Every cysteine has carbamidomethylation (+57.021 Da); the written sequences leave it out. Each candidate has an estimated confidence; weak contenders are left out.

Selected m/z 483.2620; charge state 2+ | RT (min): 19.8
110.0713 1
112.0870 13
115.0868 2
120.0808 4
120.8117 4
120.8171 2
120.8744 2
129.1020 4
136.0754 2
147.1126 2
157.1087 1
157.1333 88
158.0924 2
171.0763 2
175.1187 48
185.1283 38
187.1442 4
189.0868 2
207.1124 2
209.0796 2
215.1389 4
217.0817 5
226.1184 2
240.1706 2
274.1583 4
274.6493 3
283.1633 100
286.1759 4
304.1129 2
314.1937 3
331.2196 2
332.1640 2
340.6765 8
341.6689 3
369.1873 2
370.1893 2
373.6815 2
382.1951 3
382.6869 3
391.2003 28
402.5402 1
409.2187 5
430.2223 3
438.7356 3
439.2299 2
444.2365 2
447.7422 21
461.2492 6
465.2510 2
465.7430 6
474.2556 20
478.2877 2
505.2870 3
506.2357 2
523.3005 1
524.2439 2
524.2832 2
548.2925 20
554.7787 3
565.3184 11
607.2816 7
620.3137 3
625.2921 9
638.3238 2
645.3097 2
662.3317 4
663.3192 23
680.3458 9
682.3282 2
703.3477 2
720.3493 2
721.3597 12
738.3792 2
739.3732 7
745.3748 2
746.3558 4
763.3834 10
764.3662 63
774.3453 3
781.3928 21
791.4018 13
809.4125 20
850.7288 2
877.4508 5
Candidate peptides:
1. ALTDSFRR 99%
PTMs: none
Molecular formula: C41H68N14O13
Error: +0.4 ppm
Cleavages seen: 7 of 7
Protein: Sorcin (SRI, P30626)
Position in protein: 168-175
Protein's organism: Homo sapiens
Peaks accounted for: 175.1187 y1 | 331.2196 y2 | 478.2877 y3 | 565.3184 y4 | 283.1633 y4^2 | 680.3458 y5 | 340.6765 y5^2 | 781.3928 y6 | 391.2003 y6^2 | 447.7422 y7^2 | 185.1283 b2 | 286.1759 b3 | 791.4018 b7 | 157.1087 y1-H2O | 158.0924 y1-NH3 | 314.1937 y2-NH3 | 548.2925 y4-NH3 | 274.1583 y4-H2O^2 | 274.6493 y4-NH3^2 | 662.3317 y5-H2O | 663.3192 y5-NH3 | 332.1640 y5-NH3^2 | 763.3834 y6-H2O | 764.3662 y6-NH3 | 382.1951 y6-H2O^2 | 382.6869 y6-NH3^2 | 877.4508 y7-NH3 | 438.7356 y7-H2O^2 | 439.2299 y7-NH3^2 | 157.1333 a2 | 474.2556 precursor-H2O^2 | 187.1442 internal LT-CO | 189.0868 internal TD-CO | 215.1389 internal LT | 217.0817 internal TD | 304.1129 internal TDS | 506.2357 internal DSFR | 112.0870 Imm-R-NH3 | 120.0808 Imm-F

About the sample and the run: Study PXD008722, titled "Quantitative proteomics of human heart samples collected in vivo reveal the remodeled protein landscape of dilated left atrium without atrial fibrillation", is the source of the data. Taxonomy: Homo sapiens. Experimental condition: material: right atrium biopsy; clinical group: mitral valve regurgitation; fraction: 1. Proteolysis: trypsin. The measurements used Q Exactive as the mass spectrometer and HCD for fragmentation.